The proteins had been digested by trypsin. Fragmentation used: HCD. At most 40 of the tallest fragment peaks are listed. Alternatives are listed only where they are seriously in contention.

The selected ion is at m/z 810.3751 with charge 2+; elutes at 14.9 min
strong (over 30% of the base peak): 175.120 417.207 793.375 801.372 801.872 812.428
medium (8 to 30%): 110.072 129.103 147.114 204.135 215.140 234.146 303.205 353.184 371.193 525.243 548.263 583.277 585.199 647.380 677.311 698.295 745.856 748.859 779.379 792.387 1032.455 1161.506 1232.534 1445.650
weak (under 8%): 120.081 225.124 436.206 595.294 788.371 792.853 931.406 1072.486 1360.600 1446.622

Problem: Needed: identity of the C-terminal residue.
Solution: It is arginine (R).

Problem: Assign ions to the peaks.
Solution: 175.120: y1, 215.140: a2, 225.124: b2-H2O, 353.184: b3-H2O, 371.193: b3, 417.207: y7++, 525.243: y9++, 548.263: y5, 677.311: y6, 745.856: y13++, 801.372: parent-H2O++, 801.872: parent-NH3++, 931.406: y8-NH3, 1032.455: y9-NH3, 1072.486: b9, 1161.506: y10-NH3, 1232.534: y11-NH3, 1360.600: y12-NH3, 1445.650: b13

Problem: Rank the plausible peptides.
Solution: EIQAETDREAGMNR
How sure: very strong
Alternatives: none found

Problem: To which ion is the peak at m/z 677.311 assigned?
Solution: That peak, m/z 677.311, is y6: the last 6 residues (EAGMNR), charge 1+.

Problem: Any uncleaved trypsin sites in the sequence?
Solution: Yes: after R8 (1 in all).

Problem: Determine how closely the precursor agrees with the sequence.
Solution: -0.8 ppm, based on a calculated m/z of 810.3757.

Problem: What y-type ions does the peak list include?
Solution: y1, y5, y6, y7, y9 and y13.